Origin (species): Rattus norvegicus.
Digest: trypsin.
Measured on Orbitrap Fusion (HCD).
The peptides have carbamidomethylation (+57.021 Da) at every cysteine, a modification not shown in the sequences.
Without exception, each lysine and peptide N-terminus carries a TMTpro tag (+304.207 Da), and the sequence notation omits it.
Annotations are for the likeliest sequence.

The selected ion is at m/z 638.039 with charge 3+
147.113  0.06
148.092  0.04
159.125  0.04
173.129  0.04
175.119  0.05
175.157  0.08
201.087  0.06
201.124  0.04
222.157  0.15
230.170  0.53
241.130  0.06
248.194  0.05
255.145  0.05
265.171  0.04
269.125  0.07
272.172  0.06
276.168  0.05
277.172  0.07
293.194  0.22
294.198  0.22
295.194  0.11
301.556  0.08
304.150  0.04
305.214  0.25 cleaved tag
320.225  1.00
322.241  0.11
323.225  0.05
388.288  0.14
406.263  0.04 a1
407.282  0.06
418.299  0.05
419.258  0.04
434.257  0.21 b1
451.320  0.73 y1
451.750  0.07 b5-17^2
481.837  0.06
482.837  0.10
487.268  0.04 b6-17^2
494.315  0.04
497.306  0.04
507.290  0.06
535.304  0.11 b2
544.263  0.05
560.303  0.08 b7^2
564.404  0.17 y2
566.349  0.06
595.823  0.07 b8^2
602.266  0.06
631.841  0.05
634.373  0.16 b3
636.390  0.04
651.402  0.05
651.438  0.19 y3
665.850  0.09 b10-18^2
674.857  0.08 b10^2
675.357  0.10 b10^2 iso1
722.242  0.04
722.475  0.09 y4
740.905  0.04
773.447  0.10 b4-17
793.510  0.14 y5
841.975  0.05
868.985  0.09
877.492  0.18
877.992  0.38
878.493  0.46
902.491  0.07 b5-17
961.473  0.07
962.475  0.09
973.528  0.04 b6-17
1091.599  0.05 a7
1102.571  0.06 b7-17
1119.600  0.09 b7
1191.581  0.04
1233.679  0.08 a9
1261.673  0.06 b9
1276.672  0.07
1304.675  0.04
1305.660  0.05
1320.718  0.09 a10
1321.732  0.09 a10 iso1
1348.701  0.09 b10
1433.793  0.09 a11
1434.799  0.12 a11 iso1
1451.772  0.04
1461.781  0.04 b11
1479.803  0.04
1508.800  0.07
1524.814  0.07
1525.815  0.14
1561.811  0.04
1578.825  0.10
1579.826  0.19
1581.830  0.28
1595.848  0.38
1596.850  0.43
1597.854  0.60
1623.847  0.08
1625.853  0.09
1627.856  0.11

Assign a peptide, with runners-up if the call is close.
ETVREAEAASIK [99%]

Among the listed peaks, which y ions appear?
y1, y2, y3, y4 and y5.

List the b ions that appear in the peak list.
b1, b2, b3, b7, b8, b9, b10 and b11.

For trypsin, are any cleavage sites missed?
Yes; the enzyme missed 1, after R4.